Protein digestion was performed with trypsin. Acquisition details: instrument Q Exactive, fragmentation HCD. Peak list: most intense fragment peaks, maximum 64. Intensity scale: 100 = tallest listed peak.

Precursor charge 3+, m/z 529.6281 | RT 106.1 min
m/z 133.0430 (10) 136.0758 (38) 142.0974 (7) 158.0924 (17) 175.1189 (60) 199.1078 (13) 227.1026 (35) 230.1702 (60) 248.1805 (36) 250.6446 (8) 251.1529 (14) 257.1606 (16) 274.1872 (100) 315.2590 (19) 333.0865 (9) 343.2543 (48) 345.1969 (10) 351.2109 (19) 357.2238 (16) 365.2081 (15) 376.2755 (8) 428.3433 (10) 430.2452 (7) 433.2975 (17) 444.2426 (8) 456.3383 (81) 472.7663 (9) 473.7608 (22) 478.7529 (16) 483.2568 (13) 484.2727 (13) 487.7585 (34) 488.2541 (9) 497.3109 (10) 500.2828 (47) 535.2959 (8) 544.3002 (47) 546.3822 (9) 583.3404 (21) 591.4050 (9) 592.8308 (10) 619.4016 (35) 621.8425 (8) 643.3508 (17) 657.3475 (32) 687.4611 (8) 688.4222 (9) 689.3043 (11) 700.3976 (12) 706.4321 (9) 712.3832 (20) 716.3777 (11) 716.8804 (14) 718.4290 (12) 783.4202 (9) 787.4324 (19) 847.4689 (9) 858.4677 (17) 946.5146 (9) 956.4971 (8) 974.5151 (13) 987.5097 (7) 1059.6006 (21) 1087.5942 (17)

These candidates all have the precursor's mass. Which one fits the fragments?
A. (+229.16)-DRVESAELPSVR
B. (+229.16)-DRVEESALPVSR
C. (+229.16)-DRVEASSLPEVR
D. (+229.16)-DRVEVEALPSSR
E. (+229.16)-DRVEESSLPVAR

C - (+229.16)-DRVEASSLPEVR. Ion types: b and y; matched: 11 for A, 7 for B, 19 for C, 7 for D and 7 for E.

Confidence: confident
What each peak is: {"y1-NH3": 158.09, "y1": 175.12, "internal PE-CO": 199.11, "internal PE": 227.10, "whole tag": 230.17, "y4++": 250.64, "b2++": 251.15, "y2-NH3": 257.16, "y2": 274.19, "b1": 345.20, "b4++": 365.21, "b6++": 444.24, "b7-H2O++": 478.75, "y4-NH3": 483.26, "b2-NH3": 484.27, "b7++": 487.76, "y4": 500.28, "b8-H2O++": 535.30, "b8++": 544.30, "b3-NH3": 583.34, "b9++": 592.83, "y11++": 621.84, "b10++": 657.35, "y6": 700.40, "b4-NH3": 712.38, "b5-NH3": 783.42, "y7": 787.43, "y8": 858.47, "a7": 946.51, "b7-H2O": 956.50, "b7": 974.52, "y9": 987.51, "a8": 1059.60, "b8": 1087.59}